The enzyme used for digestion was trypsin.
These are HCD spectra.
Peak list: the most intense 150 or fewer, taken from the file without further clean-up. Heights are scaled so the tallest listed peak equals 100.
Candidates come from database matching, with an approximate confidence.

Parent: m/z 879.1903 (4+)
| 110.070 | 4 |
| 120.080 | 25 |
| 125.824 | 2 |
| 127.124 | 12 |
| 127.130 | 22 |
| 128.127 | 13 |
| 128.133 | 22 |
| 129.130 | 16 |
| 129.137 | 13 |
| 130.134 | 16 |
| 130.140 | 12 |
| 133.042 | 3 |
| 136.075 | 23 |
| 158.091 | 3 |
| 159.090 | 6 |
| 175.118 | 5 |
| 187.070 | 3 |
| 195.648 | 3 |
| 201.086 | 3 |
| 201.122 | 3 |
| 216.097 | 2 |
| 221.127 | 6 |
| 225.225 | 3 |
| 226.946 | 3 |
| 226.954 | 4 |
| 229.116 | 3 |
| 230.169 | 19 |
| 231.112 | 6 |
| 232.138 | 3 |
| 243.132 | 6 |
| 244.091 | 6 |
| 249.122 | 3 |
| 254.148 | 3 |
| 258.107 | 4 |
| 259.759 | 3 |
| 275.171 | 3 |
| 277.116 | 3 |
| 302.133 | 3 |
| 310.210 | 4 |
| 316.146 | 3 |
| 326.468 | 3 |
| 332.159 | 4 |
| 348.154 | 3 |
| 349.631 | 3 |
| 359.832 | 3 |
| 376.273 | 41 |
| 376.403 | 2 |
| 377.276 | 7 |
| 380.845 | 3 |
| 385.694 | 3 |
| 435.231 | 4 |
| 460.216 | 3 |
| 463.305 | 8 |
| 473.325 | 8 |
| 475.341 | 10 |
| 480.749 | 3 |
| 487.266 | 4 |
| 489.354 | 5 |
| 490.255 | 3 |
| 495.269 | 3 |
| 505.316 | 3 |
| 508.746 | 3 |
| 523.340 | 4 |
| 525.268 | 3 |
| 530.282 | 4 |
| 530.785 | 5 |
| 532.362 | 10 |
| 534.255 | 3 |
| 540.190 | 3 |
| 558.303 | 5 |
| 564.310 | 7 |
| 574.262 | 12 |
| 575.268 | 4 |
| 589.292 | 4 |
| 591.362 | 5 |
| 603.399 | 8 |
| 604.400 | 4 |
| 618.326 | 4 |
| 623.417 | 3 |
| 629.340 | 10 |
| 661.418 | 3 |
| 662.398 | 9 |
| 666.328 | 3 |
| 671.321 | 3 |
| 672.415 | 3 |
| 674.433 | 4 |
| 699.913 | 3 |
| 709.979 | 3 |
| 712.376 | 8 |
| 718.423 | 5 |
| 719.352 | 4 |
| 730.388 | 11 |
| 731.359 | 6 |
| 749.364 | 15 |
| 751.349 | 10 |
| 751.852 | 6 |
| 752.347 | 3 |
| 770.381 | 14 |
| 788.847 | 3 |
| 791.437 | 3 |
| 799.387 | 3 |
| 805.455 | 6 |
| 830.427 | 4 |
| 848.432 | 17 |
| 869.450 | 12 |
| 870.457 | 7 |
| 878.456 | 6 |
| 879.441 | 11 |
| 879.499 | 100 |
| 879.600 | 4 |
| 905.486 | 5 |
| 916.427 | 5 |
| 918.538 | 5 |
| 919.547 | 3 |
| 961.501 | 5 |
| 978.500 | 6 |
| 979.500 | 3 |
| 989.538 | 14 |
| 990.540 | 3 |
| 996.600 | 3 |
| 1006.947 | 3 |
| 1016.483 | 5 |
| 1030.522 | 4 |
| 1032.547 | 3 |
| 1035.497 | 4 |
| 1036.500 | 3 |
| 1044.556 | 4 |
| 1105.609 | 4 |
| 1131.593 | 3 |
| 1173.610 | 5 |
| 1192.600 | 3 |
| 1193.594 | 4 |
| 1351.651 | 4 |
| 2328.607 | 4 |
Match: (tmt)-DDNPVVM(ox)LENELMYGVAFELPTEAQSK(tmt) (highly likely)
PTMs: a TMT 6/10/11-plex tag on the N-terminus, oxidation on M7 and a TMT 6/10/11-plex tag on K27
Formula: C149[13C]8H247N33[15N]2O51S2
Precursor error: -4.0 ppm
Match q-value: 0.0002
Measured neutral mass: 3512.732 Da
Stretches of unproven order: D1-D2, L8-L20, P21-T22
Marked peaks: y1+ (376.273), imm(F) (120.080), imm(Y) (136.075), reporter (127.130), reporter (128.133), intact tag (230.169), reporter (129.130), reporter (130.134), b5+ (770.381), y7+ (989.538), reporter (129.137), reporter (128.127), reporter (127.124), b6+ (869.450), b3+ (574.262), reporter (130.140), y4+ (662.398), y2+ (463.305), b6+ isotope (870.457), y1+ isotope (377.276), b7+ (1016.483), y3+ (591.362), b3+ isotope (575.268), y5+ (791.437), b4+ (671.321), int AFE (348.154), b2+ (460.216), y7+ isotope (990.540), int TEA (302.133), y7++ (495.269)